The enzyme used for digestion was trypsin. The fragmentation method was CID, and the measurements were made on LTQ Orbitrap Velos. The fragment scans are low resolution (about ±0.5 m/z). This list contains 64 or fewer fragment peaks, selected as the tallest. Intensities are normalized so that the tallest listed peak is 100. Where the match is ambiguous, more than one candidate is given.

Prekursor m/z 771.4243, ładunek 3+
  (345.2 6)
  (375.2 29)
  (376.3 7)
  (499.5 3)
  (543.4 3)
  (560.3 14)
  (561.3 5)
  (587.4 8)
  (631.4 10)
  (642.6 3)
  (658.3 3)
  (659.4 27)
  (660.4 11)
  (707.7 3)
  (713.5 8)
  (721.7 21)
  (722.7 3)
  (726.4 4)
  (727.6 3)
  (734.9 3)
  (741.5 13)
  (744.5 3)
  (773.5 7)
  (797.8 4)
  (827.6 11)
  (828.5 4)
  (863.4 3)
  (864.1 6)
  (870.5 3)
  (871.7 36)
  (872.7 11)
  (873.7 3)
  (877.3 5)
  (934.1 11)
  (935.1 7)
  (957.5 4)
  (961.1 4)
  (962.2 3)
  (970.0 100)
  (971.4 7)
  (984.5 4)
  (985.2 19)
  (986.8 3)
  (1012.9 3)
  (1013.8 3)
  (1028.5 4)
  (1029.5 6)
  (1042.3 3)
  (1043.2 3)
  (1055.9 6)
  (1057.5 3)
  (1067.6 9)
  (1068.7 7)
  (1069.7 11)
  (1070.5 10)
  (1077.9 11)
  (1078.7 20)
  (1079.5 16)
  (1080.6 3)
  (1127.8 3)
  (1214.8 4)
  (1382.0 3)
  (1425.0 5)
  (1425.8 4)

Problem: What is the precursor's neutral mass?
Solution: The expression (m/z − 1.00728) × 3 evaluates to 2311.251 Da.

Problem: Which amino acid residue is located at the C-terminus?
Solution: Arginine, i.e. R.

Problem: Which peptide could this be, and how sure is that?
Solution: [TMT6plex]-DTNVLVPLSVAC[Carbamidomethyl]ARPDSLR (near certain)

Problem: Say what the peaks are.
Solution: 375.2 -> y3, 587.4 -> y5, 721.7 -> y13²⁺, 827.6 -> y15²⁺, 934.1 -> y17²⁺, 345.2 -> b1, 560.3 -> b3, 659.4 -> b4, 871.7 -> b6, 863.4 -> b14²⁺, 970.0 -> b16²⁺, 1069.7 -> b18²⁺, 957.5 -> y8-NH3, 1028.5 -> y9-NH3, 543.4 -> b3-NH3, 631.4 -> a4, 744.5 -> a5, 376.3 -> y3 M+1, 561.3 -> b3 M+1, 660.4 -> b4 M+1, 872.7 -> b6 M+1

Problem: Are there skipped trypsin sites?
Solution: No missed sites.

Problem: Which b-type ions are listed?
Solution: b1, b3, b4, b6, b14, b16 and b18.

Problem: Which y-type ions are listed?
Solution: y3, y5, y13, y15 and y17.

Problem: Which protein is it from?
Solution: Uncharacterized protein (PECAL_2P08000, A0A8J2S8R8), residues 126 to 144.